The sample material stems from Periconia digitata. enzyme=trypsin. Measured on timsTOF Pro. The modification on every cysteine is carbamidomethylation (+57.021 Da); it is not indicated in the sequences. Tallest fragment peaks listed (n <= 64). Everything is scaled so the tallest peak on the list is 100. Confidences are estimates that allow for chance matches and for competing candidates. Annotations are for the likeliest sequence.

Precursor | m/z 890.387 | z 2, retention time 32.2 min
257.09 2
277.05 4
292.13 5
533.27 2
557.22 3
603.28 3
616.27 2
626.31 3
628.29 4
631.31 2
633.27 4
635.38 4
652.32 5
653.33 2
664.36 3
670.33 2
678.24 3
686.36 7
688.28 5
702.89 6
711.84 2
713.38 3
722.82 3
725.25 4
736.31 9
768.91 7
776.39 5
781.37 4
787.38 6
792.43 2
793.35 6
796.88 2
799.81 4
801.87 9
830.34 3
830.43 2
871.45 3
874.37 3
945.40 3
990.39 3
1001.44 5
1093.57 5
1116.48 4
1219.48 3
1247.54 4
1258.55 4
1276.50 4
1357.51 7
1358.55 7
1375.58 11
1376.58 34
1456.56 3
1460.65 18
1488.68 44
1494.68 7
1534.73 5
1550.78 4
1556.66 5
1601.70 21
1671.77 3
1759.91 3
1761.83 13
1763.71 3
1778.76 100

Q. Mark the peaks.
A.
  292.13 y2
  533.27 y4
  652.32 b6
  688.28 b12(2+)
  736.31 b13-17(2+)
  781.37 b7
  1001.44 b9
  1116.48 b10
  1247.54 b11
  1358.55 b12-17
  1375.58 b12
  1488.68 b13

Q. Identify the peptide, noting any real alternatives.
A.
* MVHNGIEYGDMQLIC | very strong, 99%

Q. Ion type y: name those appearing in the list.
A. y2 and y4.